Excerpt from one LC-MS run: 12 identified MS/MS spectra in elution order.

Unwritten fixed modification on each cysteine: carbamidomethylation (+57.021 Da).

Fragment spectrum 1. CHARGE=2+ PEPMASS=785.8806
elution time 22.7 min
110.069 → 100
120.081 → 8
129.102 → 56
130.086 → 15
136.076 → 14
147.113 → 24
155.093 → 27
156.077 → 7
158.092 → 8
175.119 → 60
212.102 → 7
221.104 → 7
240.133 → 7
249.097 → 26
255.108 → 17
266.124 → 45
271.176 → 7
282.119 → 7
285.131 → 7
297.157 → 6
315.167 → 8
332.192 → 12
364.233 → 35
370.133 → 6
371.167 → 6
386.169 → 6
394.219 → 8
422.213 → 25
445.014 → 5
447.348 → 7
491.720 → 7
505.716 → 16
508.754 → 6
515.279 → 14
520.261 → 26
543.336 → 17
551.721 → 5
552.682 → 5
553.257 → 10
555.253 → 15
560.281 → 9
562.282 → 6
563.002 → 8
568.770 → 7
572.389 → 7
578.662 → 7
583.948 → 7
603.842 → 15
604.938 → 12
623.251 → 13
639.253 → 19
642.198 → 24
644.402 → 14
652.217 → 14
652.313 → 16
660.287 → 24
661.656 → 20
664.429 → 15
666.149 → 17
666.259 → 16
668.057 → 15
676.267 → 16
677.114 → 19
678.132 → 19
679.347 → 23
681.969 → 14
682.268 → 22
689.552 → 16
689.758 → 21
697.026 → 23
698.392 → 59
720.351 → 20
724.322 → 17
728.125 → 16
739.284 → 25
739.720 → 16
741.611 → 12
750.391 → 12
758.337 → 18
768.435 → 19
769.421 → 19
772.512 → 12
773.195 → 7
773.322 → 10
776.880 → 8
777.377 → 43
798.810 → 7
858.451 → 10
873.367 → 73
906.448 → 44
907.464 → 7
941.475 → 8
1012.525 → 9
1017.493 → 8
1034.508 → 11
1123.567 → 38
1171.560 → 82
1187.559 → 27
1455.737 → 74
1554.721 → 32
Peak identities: {"175.119": "y1 +R", "698.392": "y6", "941.475": "y9 +AGD", "1012.525": "y10 +A", "1455.737": "y14", "758.337": "b8", "873.367": "b9 +D", "505.716": "b10++ +H", "555.253": "b11++ +V", "158.092": "y1-NH3", "271.176": "y2-NH3", "255.108": "b2-NH3", "370.133": "b3-NH3", "776.880": "p-H2O++", "777.377": "p-NH3++", "315.167": "internal-TAAA", "110.069": "imm(H)"}
Potential peptides:
1. DRDTAAAGDHVSSIR 0.99
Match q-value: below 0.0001

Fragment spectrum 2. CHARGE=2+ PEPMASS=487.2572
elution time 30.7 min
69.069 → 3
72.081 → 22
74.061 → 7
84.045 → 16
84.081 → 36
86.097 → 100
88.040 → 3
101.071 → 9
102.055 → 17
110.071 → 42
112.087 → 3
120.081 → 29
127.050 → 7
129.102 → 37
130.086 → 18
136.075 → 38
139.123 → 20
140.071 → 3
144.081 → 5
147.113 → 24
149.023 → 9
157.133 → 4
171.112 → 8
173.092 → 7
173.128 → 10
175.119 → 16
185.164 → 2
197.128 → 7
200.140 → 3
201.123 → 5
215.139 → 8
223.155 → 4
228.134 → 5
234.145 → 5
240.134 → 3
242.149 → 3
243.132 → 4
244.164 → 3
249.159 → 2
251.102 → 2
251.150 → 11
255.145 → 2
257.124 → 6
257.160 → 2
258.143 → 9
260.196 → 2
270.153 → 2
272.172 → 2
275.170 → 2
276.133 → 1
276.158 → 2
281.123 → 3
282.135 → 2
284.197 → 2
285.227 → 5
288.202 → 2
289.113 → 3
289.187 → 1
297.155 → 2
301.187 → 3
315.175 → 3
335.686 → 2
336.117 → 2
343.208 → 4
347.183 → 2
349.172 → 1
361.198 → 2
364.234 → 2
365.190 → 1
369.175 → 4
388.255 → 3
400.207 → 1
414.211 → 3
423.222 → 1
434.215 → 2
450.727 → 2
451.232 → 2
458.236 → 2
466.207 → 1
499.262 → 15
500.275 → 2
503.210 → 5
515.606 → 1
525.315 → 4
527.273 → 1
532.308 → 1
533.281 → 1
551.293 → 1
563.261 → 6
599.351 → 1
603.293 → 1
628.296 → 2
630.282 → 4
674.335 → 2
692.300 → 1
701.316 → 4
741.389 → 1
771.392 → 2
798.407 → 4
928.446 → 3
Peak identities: {"147.113": "y1 +K", "275.170": "y2 +Q", "388.255": "y3 +L", "525.315": "y4 +H", "336.117": "b3 +GDY", "414.211": "b7++", "129.102": "y1-H2O", "130.086": "y1-NH3", "257.160": "y2-H2O", "258.143": "y2-NH3", "364.234": "internal-IHL", "84.045": "imm(Q-NH3)", "84.081": "imm(K-NH3)", "86.097": "imm(L/I)", "88.040": "imm(D)", "101.071": "imm(Q)", "110.071": "imm(H)", "136.075": "imm(Y)"}
Potential peptides:
1. GDYIHLQK 0.99
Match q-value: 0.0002 | From protein: COP9 signalosome complex subunit 2 (G4V8G0)

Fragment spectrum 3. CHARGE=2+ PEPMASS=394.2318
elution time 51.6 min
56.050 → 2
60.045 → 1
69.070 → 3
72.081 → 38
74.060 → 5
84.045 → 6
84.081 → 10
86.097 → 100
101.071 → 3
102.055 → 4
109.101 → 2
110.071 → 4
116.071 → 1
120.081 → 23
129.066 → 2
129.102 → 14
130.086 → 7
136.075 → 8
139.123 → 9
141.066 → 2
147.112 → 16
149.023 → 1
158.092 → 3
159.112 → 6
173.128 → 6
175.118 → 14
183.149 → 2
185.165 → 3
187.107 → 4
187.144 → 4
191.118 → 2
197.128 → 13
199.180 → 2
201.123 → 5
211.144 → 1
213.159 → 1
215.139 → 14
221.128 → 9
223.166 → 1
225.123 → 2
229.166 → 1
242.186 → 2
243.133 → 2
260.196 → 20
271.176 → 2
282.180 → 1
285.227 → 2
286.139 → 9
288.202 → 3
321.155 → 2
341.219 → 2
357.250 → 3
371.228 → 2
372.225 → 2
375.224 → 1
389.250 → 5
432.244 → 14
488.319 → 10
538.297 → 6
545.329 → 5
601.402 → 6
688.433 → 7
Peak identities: {"147.112": "y1 +K", "260.196": "y2 +L", "375.224": "y3 +D", "432.244": "y4 +G", "545.329": "y5 +I", "243.133": "b2 +EL", "129.102": "y1-H2O", "130.086": "y1-NH3", "242.186": "y2-H2O", "225.123": "b2-H2O", "102.055": "a1", "215.139": "a2", "286.139": "internal-IGD", "84.045": "imm(E-H2O)", "84.081": "imm(K-NH3)", "86.097": "imm(L/I)"}
Potential peptides:
1. ELIGDLK 0.98
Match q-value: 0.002
Probable co-eluting peptide: VSIVTIR, 2+, precursor 394.26. Ions: y1 175.118, b2 187.107, y2 288.202, y3 389.250, y4 488.319, y5 601.402, y6 688.433

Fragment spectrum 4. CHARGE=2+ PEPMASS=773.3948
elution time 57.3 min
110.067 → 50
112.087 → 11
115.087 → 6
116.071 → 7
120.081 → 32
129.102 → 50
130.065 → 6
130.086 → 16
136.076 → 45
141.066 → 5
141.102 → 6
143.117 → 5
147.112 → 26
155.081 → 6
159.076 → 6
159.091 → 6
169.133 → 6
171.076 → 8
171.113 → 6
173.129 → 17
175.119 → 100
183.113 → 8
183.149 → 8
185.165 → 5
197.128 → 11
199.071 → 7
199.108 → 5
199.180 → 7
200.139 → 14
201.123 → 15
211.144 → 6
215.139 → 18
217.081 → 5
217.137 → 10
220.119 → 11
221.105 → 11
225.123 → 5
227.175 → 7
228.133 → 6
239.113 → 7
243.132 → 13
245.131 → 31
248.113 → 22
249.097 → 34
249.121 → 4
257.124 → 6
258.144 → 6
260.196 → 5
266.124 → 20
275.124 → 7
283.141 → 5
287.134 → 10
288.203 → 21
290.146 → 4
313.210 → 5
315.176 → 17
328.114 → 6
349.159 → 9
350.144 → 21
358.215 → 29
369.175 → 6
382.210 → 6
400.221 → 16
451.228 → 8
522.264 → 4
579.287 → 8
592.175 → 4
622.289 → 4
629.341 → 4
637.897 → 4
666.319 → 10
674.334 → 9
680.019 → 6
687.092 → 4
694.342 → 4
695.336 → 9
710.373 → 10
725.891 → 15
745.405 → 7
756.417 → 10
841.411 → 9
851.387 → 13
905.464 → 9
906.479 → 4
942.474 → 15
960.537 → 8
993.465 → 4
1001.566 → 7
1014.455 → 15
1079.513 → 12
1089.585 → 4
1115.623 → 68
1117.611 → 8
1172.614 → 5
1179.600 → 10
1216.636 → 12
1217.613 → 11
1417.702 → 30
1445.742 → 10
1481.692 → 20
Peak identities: {"175.119": "y1 +R", "622.289": "y6", "1179.600": "y11", "1417.702": "y13 +HT", "266.124": "b2 +QH", "248.113": "b2-H2O", "249.097": "b2-NH3", "349.159": "b3-H2O", "350.144": "b3-NH3", "906.479": "b8-H2O", "112.087": "imm(R-NH3)", "136.076": "imm(Y)"}
Potential peptides:
1. QHTPIYLAATAGM[+15.9949]R 0.90
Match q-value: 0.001 | From protein: ATP-diphosphohydrolase 1 (ATPDase1, Q7YTA4)

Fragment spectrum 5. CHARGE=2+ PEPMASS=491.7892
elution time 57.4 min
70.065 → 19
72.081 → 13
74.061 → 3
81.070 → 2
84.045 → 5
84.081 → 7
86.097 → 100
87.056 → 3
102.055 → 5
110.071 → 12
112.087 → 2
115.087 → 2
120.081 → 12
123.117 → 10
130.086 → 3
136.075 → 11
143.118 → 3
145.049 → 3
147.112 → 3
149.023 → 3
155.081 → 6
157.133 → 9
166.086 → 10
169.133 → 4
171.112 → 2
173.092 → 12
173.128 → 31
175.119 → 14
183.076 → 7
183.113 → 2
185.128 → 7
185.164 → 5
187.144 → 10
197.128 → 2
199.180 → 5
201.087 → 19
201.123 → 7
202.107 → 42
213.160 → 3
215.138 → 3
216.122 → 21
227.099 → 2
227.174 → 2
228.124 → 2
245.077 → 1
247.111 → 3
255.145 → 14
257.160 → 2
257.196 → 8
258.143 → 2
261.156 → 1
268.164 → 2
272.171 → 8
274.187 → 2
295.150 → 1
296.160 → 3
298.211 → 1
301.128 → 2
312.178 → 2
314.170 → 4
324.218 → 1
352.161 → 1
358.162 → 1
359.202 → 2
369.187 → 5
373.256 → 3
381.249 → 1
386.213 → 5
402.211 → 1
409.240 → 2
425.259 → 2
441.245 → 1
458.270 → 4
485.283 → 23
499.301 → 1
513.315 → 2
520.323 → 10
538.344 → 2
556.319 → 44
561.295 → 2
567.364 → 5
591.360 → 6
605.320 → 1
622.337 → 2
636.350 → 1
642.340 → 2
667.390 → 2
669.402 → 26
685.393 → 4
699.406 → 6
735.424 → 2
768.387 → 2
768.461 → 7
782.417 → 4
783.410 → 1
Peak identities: {"175.119": "y1 +R", "272.171": "y2 +P", "386.213": "y3 +N", "485.283": "y4 +V", "556.319": "y5 +A", "669.402": "y6 +L", "201.087": "b2 +EA", "314.170": "b3 +L", "255.145": "y2-NH3", "369.187": "y3-NH3", "183.076": "b2-H2O", "296.160": "b3-H2O", "409.240": "b4-H2O", "102.055": "a1", "173.092": "a2", "143.118": "internal-AV-CO", "157.133": "internal-AL-CO", "171.112": "internal-AV", "185.128": "internal-AL", "199.180": "internal-LL-CO", "227.174": "internal-LL", "298.211": "internal-ALL", "70.065": "imm(P)", "72.081": "imm(V)", "84.045": "imm(E-H2O)", "86.097": "imm(L/I)", "87.056": "imm(N)", "112.087": "imm(R-NH3)"}
Potential peptides:
1. EALLAVNPR 0.99
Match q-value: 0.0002 | From protein: Arginase (Q6WVP6)

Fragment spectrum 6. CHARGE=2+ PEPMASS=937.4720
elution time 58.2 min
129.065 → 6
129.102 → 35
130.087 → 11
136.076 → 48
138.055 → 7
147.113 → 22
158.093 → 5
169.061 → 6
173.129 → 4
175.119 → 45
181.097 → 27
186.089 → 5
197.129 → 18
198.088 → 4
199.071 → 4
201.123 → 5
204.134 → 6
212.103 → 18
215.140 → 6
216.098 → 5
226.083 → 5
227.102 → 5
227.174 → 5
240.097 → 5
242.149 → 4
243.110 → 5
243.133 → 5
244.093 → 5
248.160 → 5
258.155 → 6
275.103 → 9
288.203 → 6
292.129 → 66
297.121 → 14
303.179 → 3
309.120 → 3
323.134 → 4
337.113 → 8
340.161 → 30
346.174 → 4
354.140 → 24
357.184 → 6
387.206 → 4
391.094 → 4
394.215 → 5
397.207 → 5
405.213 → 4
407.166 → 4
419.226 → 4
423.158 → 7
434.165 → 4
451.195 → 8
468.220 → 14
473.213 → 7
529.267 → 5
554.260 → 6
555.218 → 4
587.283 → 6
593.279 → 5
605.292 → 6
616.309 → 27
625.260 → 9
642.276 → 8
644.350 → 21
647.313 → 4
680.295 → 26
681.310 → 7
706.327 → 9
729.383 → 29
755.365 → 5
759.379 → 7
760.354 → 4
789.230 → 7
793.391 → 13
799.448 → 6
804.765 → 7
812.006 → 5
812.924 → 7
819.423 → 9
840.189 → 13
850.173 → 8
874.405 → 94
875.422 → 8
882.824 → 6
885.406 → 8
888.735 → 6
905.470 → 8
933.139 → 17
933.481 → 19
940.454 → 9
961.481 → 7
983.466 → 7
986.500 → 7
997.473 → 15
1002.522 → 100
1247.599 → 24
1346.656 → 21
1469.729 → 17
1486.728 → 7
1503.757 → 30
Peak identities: {"147.113": "y1 +K", "248.160": "y2 +T", "905.470": "y8", "1002.522": "y9 +P", "1469.729": "y13", "292.129": "b2 +YQ", "405.213": "b3 +I", "616.309": "b5 +PN", "129.102": "y1-H2O", "130.087": "y1-NH3", "275.103": "b2-NH3", "387.206": "b3-H2O", "340.161": "internal-PNQ", "468.220": "internal-PNQQ", "136.076": "imm(Y)"}
Potential peptides:
1. YQIPNQQPSSNQQITK 0.90
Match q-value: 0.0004 | From protein: Putative vasodilator-stimulated phosphoprotein (A0A3Q0KER6)

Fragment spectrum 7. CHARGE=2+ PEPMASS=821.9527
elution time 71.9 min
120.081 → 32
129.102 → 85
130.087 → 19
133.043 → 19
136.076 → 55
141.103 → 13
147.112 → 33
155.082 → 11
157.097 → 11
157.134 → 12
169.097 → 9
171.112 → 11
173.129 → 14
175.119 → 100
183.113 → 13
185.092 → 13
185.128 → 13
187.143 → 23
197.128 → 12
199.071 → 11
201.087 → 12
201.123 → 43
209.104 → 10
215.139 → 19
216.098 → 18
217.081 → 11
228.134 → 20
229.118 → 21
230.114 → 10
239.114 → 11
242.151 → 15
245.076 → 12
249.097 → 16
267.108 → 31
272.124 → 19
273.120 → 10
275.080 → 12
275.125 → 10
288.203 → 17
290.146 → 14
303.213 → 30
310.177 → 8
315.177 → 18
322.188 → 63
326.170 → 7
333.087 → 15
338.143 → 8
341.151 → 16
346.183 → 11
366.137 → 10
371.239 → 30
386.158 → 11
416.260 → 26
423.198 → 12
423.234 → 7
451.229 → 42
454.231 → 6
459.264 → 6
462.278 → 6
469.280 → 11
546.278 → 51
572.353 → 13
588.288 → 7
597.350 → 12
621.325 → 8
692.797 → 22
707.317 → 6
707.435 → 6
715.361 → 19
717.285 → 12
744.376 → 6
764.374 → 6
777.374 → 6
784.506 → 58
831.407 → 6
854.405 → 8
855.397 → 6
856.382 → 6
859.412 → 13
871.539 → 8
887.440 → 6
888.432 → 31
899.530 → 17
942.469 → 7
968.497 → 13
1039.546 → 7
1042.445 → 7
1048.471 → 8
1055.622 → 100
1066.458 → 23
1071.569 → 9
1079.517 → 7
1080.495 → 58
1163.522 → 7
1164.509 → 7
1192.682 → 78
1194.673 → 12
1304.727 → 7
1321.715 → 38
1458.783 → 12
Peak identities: {"175.119": "y1 +R", "346.183": "y3 +GN", "459.264": "y4 +I", "572.353": "y5 +I", "784.506": "y7 +LV", "899.530": "y8 +D", "1055.622": "y10 +GV", "1192.682": "y11 +H", "1321.715": "y12 +E", "1458.783": "y13 +H", "185.128": "b2 +IA", "322.188": "b3 +H", "451.229": "b4 +E", "588.288": "b5 +H", "744.376": "b7 +GV", "859.412": "b8 +D", "1071.569": "b10 +LV", "157.134": "a2", "423.234": "a4", "831.407": "a8", "272.124": "internal-GVD", "338.143": "internal-AHE", "423.198": "internal-EHGV"}
Potential peptides:
1. IAHEHGVDLVIIGNR 0.99
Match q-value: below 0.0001 | From protein: Universal stress protein G, putative (G4LZI3)

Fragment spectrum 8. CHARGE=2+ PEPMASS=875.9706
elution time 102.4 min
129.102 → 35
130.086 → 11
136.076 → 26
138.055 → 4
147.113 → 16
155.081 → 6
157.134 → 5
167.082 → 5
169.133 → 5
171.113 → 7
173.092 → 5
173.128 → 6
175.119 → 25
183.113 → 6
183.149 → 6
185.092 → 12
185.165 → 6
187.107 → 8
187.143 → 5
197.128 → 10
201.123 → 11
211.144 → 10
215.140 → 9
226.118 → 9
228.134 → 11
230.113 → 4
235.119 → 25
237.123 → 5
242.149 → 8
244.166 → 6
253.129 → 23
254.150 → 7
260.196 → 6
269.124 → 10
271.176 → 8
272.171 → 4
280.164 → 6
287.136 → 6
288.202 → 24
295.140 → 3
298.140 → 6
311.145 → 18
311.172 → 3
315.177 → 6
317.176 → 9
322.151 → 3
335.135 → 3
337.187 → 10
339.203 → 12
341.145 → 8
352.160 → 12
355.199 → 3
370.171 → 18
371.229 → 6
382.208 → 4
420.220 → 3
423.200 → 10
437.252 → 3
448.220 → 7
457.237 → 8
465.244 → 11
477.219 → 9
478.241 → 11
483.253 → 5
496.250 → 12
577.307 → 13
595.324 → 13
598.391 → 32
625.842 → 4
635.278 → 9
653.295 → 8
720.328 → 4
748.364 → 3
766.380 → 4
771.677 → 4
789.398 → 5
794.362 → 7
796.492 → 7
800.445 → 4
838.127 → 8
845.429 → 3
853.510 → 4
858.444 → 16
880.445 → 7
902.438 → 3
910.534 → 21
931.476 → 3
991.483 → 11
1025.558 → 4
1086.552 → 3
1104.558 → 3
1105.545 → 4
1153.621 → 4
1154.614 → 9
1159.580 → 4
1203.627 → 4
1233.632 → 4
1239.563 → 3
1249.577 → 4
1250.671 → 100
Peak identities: {"147.113": "y1 +K", "260.196": "y2 +L", "598.391": "y5 +PLQ", "796.492": "y7 +PT", "853.510": "y8 +G", "910.534": "y9 +G", "1025.558": "y10 +D", "1153.621": "y12 +GA", "577.307": "y12++", "1250.671": "y13 +P", "625.842": "y13++", "287.136": "b4", "129.102": "y1-H2O", "130.086": "y1-NH3", "371.229": "y3-NH3", "1233.632": "y13-NH3", "269.124": "b4-H2O", "370.171": "b5-H2O", "483.253": "b6-H2O", "226.118": "internal-PGA", "230.113": "internal-GAT", "339.203": "internal-PLQ", "341.145": "internal-PGAD"}
Potential peptides:
1. GGATTLPGADGGPTPLQLK 0.99
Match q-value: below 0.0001 | From protein: Dynactin subunit 1 (A0A3Q0KPL2)

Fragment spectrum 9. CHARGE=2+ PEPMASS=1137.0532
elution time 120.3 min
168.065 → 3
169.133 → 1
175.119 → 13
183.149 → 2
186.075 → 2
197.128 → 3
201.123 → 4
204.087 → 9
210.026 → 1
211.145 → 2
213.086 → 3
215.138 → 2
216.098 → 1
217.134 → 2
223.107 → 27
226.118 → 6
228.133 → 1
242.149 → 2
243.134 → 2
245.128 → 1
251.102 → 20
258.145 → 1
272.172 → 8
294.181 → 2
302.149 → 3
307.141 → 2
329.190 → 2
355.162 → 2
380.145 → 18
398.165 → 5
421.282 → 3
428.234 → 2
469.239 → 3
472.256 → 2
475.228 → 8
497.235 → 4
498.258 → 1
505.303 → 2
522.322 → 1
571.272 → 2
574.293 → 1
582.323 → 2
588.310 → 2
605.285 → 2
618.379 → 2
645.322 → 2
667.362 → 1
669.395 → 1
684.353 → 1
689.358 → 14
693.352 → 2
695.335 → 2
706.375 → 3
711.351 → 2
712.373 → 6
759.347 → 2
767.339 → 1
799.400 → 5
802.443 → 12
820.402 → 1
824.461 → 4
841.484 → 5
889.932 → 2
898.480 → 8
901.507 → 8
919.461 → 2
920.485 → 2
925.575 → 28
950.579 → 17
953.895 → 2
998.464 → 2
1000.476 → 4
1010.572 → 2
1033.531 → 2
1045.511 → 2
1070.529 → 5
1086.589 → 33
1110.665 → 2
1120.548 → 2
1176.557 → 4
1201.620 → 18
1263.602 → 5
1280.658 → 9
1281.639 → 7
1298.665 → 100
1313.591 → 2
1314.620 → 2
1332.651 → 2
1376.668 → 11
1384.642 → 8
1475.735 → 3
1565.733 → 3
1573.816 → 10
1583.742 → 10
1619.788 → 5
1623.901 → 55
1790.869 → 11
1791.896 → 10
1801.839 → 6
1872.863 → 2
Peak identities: {"175.119": "y1 +R", "272.172": "y2 +P", "329.190": "y3 +G", "712.373": "y7", "799.400": "y8 +S", "898.480": "y9 +V", "1070.529": "y11 +GD", "1313.591": "y13 +NE", "1384.642": "y14 +A", "1583.742": "y16 +AQ", "1801.839": "y18 +AF", "1872.863": "y19 +A", "302.149": "b3 +GPF", "472.256": "b5 +VA", "695.335": "y7-NH3", "1565.733": "y16-H2O"}
Potential peptides:
1. GPFVAAFAQANEGDVSPNTAGPR 0.90
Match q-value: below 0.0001

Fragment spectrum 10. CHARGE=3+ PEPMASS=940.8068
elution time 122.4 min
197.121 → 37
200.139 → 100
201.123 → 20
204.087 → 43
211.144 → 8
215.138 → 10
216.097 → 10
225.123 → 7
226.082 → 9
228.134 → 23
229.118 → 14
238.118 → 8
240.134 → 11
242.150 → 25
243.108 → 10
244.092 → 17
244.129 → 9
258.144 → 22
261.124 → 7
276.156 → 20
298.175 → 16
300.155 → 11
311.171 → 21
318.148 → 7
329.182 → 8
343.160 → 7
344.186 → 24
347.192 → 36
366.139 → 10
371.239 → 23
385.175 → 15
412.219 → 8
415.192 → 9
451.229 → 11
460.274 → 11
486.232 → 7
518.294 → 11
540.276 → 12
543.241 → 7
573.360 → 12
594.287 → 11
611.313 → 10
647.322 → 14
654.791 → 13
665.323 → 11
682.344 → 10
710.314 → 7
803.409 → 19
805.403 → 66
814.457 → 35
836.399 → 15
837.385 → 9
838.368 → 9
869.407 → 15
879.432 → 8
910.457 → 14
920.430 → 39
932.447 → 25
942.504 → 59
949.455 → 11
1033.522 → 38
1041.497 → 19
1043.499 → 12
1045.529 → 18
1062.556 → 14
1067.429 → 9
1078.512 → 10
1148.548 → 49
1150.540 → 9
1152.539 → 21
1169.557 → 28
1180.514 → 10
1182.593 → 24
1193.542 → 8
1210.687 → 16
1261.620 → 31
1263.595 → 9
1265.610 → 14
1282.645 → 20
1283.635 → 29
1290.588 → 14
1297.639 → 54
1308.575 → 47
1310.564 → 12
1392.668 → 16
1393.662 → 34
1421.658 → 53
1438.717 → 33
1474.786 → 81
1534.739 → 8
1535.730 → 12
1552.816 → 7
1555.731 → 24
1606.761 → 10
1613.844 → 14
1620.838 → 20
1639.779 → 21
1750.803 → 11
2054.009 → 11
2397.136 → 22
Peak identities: {"276.156": "y2 +EK", "518.294": "y4 +NK", "805.403": "y7 +GTE", "920.430": "y8 +D", "1033.522": "y9 +L", "1148.548": "y10 +D", "1261.620": "y11 +I", "1392.668": "y12 +M", "1555.731": "y13 +Y", "2054.009": "y18", "2397.136": "y21 +TNQ", "228.134": "b2 +NI", "258.144": "y2-H2O", "200.139": "a2", "298.175": "internal-PVT", "300.155": "internal-AID", "412.219": "internal-PVTN", "415.192": "internal-TNQA", "540.276": "internal-PVTNQ", "611.313": "internal-PVTNQA"}
Potential peptides:
1. NIPVTNQAAIDKYMIDLDGTENKEK 0.99
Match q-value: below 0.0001 | From protein: Enolase (ENO, Q27877)

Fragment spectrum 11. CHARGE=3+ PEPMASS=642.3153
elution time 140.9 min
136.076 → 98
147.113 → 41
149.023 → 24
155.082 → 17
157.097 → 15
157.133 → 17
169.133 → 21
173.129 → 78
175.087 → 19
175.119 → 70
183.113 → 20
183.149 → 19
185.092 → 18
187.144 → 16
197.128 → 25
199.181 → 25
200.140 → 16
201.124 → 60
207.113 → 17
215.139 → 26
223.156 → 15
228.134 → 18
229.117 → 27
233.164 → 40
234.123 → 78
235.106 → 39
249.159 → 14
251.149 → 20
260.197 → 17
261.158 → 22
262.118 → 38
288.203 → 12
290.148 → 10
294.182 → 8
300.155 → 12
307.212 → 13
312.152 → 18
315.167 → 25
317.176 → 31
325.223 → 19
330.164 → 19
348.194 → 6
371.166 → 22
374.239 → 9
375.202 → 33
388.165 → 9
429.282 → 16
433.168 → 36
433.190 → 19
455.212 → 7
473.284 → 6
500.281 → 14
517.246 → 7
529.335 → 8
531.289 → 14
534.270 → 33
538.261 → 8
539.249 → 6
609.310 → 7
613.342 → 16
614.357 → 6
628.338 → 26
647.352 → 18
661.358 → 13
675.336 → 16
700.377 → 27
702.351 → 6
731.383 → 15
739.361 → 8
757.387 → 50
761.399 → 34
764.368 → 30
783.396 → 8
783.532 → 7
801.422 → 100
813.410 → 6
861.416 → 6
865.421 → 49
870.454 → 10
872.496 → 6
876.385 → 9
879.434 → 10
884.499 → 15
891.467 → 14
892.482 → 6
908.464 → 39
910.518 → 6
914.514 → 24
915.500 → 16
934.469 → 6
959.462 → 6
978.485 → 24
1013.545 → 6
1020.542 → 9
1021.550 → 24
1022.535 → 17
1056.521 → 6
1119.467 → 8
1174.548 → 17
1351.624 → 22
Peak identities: {"175.119": "y1 +R", "473.284": "y4 +NIA", "764.368": "y7 +SGM[+15.9949]", "865.421": "y8 +T", "978.485": "y9 +I", "1351.624": "y12 +QNM", "201.124": "b2 +TV", "330.164": "b3 +E", "702.351": "b6 +MLQ", "613.342": "y6-CH4SO", "700.377": "y7-CH4SO", "801.422": "y8-CH4SO", "183.113": "b2-H2O", "312.152": "b3-H2O", "173.129": "a2"}
Potential peptides:
1. TVEMLQNMITSGM[+15.9949]NIAR 0.98
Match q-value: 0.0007 | From protein: Pyruvate kinase (A0A3Q0KH21)
Probable co-eluting peptide: NFLFNICNLK, 2+, precursor 641.83. Ions: y1 147.113, y2 260.197, b2 262.118, y3 374.239, b3 375.202, y4 534.270, y5 647.352, y6 761.399, y7 908.464, y8 1021.550

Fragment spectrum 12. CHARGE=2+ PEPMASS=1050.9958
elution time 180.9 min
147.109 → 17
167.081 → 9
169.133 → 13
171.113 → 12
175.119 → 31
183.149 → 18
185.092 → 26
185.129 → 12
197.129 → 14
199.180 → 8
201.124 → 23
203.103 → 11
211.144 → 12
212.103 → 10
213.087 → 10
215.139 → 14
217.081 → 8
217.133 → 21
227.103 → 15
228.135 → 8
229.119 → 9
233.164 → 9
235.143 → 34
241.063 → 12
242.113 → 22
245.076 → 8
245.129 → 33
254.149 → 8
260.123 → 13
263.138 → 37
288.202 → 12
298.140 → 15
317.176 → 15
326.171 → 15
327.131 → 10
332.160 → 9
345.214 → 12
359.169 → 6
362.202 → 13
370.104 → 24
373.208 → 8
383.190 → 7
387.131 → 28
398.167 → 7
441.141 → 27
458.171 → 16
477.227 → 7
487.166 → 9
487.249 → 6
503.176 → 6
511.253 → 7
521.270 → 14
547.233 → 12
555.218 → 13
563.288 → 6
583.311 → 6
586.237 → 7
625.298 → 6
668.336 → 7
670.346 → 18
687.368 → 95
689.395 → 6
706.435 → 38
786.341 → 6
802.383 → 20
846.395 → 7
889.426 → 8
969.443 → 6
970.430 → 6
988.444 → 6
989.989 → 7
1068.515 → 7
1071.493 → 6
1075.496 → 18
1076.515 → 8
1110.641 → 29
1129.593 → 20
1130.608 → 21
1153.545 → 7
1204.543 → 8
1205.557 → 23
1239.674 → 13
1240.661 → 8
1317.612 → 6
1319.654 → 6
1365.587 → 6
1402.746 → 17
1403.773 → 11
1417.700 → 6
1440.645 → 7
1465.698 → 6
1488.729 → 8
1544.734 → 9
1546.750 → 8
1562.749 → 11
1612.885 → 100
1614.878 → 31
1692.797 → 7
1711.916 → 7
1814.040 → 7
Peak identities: {"362.202": "y3 +NTK", "477.227": "y4 +D", "687.368": "y6 +PL", "802.383": "y7 +D", "889.426": "y8 +S", "1075.496": "y9 +W", "1204.543": "y10 +E", "1317.612": "y11 +I", "263.138": "b2 +VY", "670.346": "y6-NH3", "1544.734": "y13-NH3", "245.129": "b2-H2O", "235.143": "a2", "326.171": "internal-DPL", "359.169": "internal-NPF", "487.249": "internal-PFIE"}
Potential peptides:
1. VYYNPFIEWSDPLDNTK 0.99
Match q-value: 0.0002 | From protein: Phosphatidate cytidylyltransferase, mitochondrial (G4V8Y8)

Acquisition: Sample source (organism): Schistosoma mansoni. The sample: material: male posterior third (back end); time: adult, 45 days after mouse infection; sex: male. The digest was prepared with trypsin.